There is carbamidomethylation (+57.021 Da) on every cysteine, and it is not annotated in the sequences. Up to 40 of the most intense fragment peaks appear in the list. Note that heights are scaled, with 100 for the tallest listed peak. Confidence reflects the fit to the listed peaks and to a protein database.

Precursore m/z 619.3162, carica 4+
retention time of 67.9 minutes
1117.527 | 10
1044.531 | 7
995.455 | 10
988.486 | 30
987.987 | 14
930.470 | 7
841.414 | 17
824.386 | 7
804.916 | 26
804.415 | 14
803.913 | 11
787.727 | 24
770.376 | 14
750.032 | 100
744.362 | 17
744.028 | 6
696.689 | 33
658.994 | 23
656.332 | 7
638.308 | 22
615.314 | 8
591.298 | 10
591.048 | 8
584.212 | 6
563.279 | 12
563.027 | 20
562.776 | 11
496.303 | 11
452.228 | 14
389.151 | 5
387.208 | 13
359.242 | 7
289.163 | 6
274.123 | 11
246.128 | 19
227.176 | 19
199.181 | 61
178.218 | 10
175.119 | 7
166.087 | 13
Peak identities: 175.119 (y1) | 359.242 (y3) | 496.303 (y4) | 656.332 (y5) | 770.376 (y6) | 841.414 (y7) | 988.486 (y8) | 1117.527 (y9) | 930.470 (y16++) | 987.987 (y17++) | 658.994 (y17+++) | 1044.531 (y18++) | 696.689 (y18+++) | 750.032 (y19+++) | 562.776 (y19++++) | 787.727 (y20+++) | 591.048 (y20++++) | 227.176 (b2) | 387.208 (b3) | 824.386 (y7-NH3) | 199.181 (a2) | 246.128 (LC-CO internal) | 274.123 (LC internal) | 389.151 (CLD internal) | 563.027 (y19++++ iso1) | 563.279 (y19++++ iso2) | 591.298 (y20++++ iso1)
What it could be:
1) LLCLDGSRKSVQEFANCHLAR	0.99
Precursor mass error: +1.6 ppm | Bond coverage: 13 of 20 | Neutral mass: 2473.236 Da | Order taken from the database: G6-Q12, L19-A20

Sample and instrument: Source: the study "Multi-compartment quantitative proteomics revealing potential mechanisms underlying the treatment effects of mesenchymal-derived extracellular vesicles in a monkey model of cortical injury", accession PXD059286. The analysed material came from Macaca mulatta. The sample: material: depleted plasma; health: cortical injury of primary motor cortex; time: 14 days after injury (before second infusion). Proteolysis was carried out with trypsin. The peptide ions were fragmented by HCD; the mass spectrometer was Orbitrap Fusion Lumos.